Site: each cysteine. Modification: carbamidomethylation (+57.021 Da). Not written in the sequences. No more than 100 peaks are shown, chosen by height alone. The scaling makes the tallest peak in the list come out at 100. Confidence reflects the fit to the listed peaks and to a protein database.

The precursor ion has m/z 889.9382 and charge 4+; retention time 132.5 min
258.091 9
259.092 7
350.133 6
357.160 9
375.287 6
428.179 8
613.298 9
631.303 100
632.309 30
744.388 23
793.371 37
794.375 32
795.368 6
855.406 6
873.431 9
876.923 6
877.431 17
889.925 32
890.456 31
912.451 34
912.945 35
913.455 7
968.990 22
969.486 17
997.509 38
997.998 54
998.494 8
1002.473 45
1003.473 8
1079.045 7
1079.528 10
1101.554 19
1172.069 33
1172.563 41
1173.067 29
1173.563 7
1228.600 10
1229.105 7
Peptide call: ILGCRPVASVDHFNADALGYADLVEEIPTGGDGK 90%
Mods: only the fixed ones
Formula: C155H242N42O52S
Error: -1.9 ppm
Cleavages seen: 11 of 33
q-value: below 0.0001
Protein: T-complex protein 1 subunit delta (cct-4, P47208)
Position in protein: 339-372
Peak assignments:
631.303  y7
1002.473  y10
1172.563  b22^2+ 13C
997.509  b19^2+
912.945  b17^2+ 13C
912.451  b17^2+
1172.069  b22^2+
632.309  y7 13C
1173.067  b22^2+ 13C2
744.388  y8
968.990  b18^2+
1101.554  y11
969.486  b18^2+ 13C
1228.600  b23^2+
873.431  y9
613.298  y7-18
1003.473  y10 13C
428.179  int. PTGGD
1079.045  b20^2+
1173.563  b22^2+ 13C3
259.092  int. EE
1229.105  b23^2+ 13C
876.923  b16^2+
855.406  y9-18
350.133  int. YAD

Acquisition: Organism: Caenorhabditis elegans. Recorded for this sample: material: whole animals, neuronal proteins labelled by TurboID; genotype: pan-neuronal pkc-1(A160E) gain of function; pan-neuronal TurboID; time: young adult; extract: streptavidin-enriched proteins, total peptides. Digestion was done with trypsin. Measured on Q Exactive HF (HCD).